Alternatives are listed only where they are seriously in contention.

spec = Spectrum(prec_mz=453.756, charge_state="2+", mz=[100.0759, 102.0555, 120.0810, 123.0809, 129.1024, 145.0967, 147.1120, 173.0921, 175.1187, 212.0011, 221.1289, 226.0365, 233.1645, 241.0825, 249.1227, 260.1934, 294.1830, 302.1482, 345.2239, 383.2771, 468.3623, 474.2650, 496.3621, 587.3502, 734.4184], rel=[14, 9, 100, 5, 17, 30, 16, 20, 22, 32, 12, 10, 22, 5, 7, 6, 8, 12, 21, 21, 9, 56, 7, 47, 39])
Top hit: ATFIEAVR, probability 0.99
Mods: none | Theoretical neutral mass: 905.4971 Da | Protein match: Dynamin-like protein A (dynA, P54159) | Measured neutral mass: 905.497 Da | Residues the ladder does not order: A1-T2, A6-V7
Peak identities: imm E 102.0555, imm F 120.0810, a2 145.0967, b2 173.0921, y1 175.1187, int TF-CO 221.1289, int TF 249.1227, b3-H2O 302.1482, y3 345.2239, y4 474.2650, y5 587.3502, y6 734.4184

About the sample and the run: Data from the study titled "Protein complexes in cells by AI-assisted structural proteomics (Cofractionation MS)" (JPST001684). Sample source (organism): Bacillus subtilis subsp. subtilis str. 168. Sample details: strain: 168. Proteolysis: trypsin. The peptides were measured on Q Exactive.